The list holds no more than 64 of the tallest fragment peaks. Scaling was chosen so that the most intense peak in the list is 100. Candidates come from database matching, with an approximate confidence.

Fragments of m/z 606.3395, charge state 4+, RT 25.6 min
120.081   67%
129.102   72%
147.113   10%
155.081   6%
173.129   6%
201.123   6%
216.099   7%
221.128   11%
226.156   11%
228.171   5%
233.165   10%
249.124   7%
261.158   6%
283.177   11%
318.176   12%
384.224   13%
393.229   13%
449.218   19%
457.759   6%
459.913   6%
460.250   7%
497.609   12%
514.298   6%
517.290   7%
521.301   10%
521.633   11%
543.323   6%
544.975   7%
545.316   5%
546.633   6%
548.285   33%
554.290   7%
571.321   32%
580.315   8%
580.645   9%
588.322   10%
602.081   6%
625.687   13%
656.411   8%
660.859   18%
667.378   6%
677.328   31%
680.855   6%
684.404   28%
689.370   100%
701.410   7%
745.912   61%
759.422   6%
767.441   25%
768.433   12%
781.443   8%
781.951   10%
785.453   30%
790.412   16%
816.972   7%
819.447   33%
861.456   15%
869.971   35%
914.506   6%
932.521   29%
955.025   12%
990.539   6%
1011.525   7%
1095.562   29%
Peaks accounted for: F immonium = 120.081, y1-H2O = 129.102, y1 = 147.113, internal-GP = 155.081, internal-VT-CO = 173.129, internal-VT = 201.123, internal-TN = 216.099, internal-TF-CO = 221.128, internal-PK = 226.156, b2 = 228.171, internal-TF = 249.124, y2 = 261.158, internal-GPK = 283.177, y3 = 318.176, b8-H2O 2+ = 384.224, b8 2+ = 393.229, y4 = 449.218, b9-H2O 2+ = 457.759, y13 3+ = 459.913, y13 3+ isotope = 460.250, y14 3+ = 497.609, b5 = 514.298, b15 3+ = 521.301, b15 3+ isotope = 521.633, a6 = 543.323, b16 3+ = 544.975, y15 3+ = 546.633, y5 = 548.285, b6-NH3 = 554.290, b6 = 571.321, y16 3+ = 580.315, y16 3+ isotope = 580.645, prec-NH3 4+ = 602.081, b18 3+ = 625.687, a7 = 656.411, y12 2+ = 660.859, b7-NH3 = 667.378, y6 = 677.328, y13-NH3 2+ = 680.855, b7 = 684.404, y13 2+ = 689.370, y14 2+ = 745.912, b22 3+ = 759.422, b8-H2O = 767.441, b8-NH3 = 768.433, b15 2+ = 781.443, b15 2+ isotope = 781.951, b8 = 785.453, y7 = 790.412, b16 2+ = 816.972, y15 2+ = 819.447, y8 = 861.456, y16 2+ = 869.971, b9-H2O = 914.506, b9 = 932.521, y18 2+ = 955.025, y19 2+ = 990.539, y10 = 1095.562
Best candidate: KVTNAGITFIGPKPHAIEVMGNK - high, 99%
Mods: none | Theoretical neutral mass: 2421.3202 Da | Precursor mass error: +3.6 ppm | Matched intensity: 96% | Stretches of unproven order: K1-V2, T3-N4, P12-K13, P14-H15

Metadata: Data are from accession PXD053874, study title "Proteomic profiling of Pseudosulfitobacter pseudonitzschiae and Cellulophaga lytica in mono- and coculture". Species listed for the study: Cellulophaga lytica and Pseudosulfitobacter pseudonitzschiae. Conditions of this sample: material: cells from agar colonies; medium: RMAR agar (1.2% agar). Protein digestion was performed with trypsin. Setup: Orbitrap Exploris 480, HCD.